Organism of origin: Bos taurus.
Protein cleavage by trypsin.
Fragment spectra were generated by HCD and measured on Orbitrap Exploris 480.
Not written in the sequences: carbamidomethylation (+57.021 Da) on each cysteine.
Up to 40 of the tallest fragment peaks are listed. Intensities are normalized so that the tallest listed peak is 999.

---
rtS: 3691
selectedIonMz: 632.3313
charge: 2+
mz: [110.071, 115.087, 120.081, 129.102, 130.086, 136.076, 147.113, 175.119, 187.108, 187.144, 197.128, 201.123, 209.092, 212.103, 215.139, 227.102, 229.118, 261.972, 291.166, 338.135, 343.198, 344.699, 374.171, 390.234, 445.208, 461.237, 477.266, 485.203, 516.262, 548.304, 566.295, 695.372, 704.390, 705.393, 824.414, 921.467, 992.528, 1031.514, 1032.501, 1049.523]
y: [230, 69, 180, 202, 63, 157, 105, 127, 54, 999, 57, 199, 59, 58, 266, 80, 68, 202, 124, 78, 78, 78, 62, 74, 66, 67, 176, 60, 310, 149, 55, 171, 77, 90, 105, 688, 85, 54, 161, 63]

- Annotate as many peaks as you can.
  147.11 y1 +K | 291.17 y3 +GS | 390.23 y4 +V | 477.27 y5 +S | 548.30 y6 +A | 695.37 y7 +F | 824.41 y8 +E | 921.47 y9 +P | 461.24 y9(2+) | 1049.52 y10 +Q | 215.14 b2 +TI | 343.20 b3 +Q | 129.10 y1-18 | 130.09 y1-17 | 1031.51 y10-18 | 1032.50 y10-17 | 516.26 y10-18(2+) | 197.13 b2-18 | 187.14 a2 | 187.11 int SV | 209.09 int PE-18 | 227.10 int PE | 374.17 int PEF | 445.21 int PEFA | 120.08 F immonium

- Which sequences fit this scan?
  TIQPEFASVGSK
Assignment confidence: 0.99

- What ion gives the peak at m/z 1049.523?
  That's y10 at m/z 1049.523, in other words the last 10 residues (QPEFASVGSK), charge 1+.